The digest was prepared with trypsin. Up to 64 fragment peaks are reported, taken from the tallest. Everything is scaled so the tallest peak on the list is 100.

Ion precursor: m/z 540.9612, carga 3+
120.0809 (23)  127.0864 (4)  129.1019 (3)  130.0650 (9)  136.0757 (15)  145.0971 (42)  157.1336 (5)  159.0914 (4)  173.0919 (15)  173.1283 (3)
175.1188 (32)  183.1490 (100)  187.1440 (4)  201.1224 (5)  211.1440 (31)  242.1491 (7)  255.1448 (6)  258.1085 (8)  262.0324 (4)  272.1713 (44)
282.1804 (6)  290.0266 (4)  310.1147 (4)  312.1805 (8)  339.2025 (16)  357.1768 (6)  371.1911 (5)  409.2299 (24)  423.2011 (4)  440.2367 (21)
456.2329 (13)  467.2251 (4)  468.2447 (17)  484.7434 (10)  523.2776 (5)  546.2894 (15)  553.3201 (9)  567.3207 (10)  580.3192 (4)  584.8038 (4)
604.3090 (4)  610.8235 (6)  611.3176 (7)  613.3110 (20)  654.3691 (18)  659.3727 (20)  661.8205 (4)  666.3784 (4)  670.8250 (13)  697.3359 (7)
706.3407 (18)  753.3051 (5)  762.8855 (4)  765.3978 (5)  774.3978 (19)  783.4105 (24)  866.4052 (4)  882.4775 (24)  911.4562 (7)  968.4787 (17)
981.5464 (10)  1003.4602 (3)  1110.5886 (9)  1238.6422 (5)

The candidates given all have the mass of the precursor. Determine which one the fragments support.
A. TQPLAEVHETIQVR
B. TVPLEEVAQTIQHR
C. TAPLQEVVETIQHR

Answer: C

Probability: 99%
Peaks accounted for: 145.10 (a2) | 173.09 (b2) | 175.12 (y1) | 242.15 (a3) | 282.18 (internal APL) | 312.18 (y2) | 339.20 (internal PLQ) | 357.18 (internal QEV) | 371.19 (internal LQE) | 440.24 (y3) | 468.24 (internal PLQE) | 553.32 (y4) | 610.82 (y10-H2O(2+)) | 611.32 (y10-NH3(2+)) | 654.37 (y5) | 666.38 (internal PLQEVV) | 765.40 (y6-H2O) | 783.41 (y6) | 882.48 (y7) | 981.55 (y8) | 1110.59 (y9) | 1238.64 (y10)